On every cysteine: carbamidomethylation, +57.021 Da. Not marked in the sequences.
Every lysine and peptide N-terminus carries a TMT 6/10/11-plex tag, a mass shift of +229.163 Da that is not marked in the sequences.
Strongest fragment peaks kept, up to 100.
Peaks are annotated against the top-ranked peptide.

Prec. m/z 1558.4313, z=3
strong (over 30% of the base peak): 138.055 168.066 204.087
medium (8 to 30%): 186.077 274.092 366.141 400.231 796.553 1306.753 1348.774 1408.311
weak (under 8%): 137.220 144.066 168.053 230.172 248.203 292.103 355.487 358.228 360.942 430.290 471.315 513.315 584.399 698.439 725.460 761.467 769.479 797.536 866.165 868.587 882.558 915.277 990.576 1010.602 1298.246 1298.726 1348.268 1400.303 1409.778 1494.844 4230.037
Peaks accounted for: y4 400.23, y5 +L 513.32, y7 +LV 725.46, y10 +GHA 990.58, b1 +Q 358.23, b2 +L 471.32, b3 +I 584.40, b4 +N 698.44, b5 +A 769.48, b6 +L 882.56, b7 +Q 1010.60, HexNAc fragment oxonium 138.06, HexNAc fragment oxonium 144.07, HexNAc-2H2O oxonium 168.07, HexNAc-H2O oxonium 186.08, HexNAc oxonium 204.09, HexHexNAc oxonium 366.14, Y0++ 1306.75, Y1++ 1408.31, intact tag 230.17
Putative IDs: {"QLINALQINNTAVGHALVLPAGR carrying about 2061 Da of N-glycan of unsettled composition": "probable, 90%"}
Precursor neutral mass: 4672.272 Da

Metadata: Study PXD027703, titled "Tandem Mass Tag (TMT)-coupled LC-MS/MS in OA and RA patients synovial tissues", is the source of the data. Organism(s): Homo sapiens. Peptides were generated by digestion with trypsin. Peptides were fragmented with HCD and the spectra were recorded on Q Exactive.